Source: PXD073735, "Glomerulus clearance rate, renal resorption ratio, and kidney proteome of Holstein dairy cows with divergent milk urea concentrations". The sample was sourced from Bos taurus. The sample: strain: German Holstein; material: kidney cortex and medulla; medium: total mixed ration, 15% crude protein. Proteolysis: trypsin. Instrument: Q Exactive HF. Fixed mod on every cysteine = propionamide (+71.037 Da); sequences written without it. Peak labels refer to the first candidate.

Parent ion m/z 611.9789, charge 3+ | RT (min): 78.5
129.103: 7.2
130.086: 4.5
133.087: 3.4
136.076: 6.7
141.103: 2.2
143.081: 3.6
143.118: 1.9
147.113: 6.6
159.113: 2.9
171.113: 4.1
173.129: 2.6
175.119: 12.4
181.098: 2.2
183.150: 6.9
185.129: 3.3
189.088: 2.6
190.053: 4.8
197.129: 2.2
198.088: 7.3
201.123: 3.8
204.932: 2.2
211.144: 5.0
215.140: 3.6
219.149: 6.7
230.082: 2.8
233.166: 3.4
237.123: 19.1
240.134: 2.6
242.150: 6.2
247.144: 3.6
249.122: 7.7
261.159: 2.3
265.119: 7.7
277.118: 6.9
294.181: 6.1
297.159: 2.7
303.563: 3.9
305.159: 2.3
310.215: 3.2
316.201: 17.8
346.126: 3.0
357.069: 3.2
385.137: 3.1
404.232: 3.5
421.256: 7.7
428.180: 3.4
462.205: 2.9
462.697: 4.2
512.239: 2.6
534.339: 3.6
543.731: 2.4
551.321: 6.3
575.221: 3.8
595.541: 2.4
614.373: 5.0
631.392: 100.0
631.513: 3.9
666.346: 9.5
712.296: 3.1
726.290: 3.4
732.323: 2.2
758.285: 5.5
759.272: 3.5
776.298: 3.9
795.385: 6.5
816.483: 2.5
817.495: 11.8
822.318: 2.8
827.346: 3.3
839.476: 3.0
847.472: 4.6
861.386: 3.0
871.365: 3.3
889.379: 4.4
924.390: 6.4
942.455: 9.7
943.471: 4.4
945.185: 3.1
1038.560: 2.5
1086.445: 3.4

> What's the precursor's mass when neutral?
M = (m/z − 1.00728) × 3 = 1832.915 Da.

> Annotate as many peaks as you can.
175.119 → y1 +R
421.256 → y3 +VF
534.339 → y4 +I
631.392 → y5 +P
316.201 → y5^2+
817.495 → y7 +SV
265.119 → b2 +TY
428.180 → b3 +Y
575.221 → b4 +M[Oxidation]
776.298 → b7 +SGG
889.379 → b8 +L
305.159 → y2-NH3
404.232 → y3-NH3
614.373 → y5-NH3
712.296 → b7-CH4SO
758.285 → b7-H2O
871.365 → b8-H2O
1086.445 → b10-H2O
237.123 → a2
861.386 → a8
143.118 → internal GL-CO
171.113 → internal GL
183.150 → internal PI-CO
197.129 → internal VP
211.144 → internal PI
219.149 → internal VF-CO
242.150 → internal LQ
247.144 → internal VF
310.215 → internal VPI
136.076 → Y immonium

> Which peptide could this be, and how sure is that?
TYYM[Oxidation]SGGLQSVPIVFR
How sure: very strong, 99%
Likely co-fragmented peptide: EFTEDSAIFEDGTVFK (3+), giving y1 147.113, b2 277.118, y2 294.181, y5 551.321, y6 666.346, y7 795.385, y8 942.455